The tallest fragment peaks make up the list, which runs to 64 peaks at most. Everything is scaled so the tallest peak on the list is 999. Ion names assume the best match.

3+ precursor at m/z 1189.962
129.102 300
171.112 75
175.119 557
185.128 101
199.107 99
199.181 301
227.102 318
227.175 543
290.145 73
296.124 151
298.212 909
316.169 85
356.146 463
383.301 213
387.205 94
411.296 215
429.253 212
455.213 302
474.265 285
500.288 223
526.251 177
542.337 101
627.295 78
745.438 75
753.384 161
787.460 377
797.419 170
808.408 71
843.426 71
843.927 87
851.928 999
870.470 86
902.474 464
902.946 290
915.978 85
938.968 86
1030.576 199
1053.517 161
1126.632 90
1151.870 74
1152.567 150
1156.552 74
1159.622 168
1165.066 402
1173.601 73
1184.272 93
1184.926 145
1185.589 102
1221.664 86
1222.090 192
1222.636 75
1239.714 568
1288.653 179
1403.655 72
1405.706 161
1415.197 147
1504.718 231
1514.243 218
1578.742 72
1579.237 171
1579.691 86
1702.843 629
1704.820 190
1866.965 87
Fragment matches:
* 175.119 = y1 +R
* 290.145 = y2 +D
* 474.265 = y4 +AI
* 787.460 = y7 +SLI
* 1030.576 = y9 +KD
* 1159.622 = y10 +E
* 1288.653 = y11 +E
* 1702.843 = y15
* 851.928 = y15^2
* 1165.066 = y21^2
* 227.175 = b2 +LL
* 298.212 = b3 +A
* 411.296 = b4 +L
* 542.337 = b5 +M
* 870.470 = b8 +AQE
* 1126.632 = b10 +QK
* 1239.714 = b11 +L
* 843.426 = y15-NH3^2
* 1156.552 = y21-NH3^2
* 1405.706 = y25-NH3^2
* 199.181 = a2
* 383.301 = a4
* 1184.272 = p-NH3^3
* 171.112 = int. VA
* 185.128 = int. LA
* 199.107 = int. TP
* 227.102 = int. PE
* 316.169 = int. ALM
* 356.146 = int. PEE
* 387.205 = int. ALMA
* 429.253 = int. LALM
* 455.213 = int. PEEV
* 526.251 = int. PEEVA
* 627.295 = int. PEEVAT
* 843.927 = y15-NH3^2 M+1
Putative peptide: LLALMAQEQKLPEEVATPTTDEEKDSLIAIDR (highly likely)
PTMs: none; Matched intensity: 68%; Cleavages seen: 15 of 31; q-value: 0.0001; From protein: DNA-directed RNA polymerase I subunit RPA1 (POLR1A, O95602); Residues whose order the peaks leave open: A6-E8, Q9-K10, P12-T17, P18-D21, K24-D25, S26-I28, A29-I30

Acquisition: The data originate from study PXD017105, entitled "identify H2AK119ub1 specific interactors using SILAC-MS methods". Sample origin: Homo sapiens. Sample conditions: strain: HEK293T; material: nuclear extract pull-down; extract: mononucleosome pull-down, in-gel digest; bait: H2AK119ub1 mononucleosome and unmodified H2A mononucleosome mixed. Cleaved with trypsin. Measured on Q Exactive (HCD).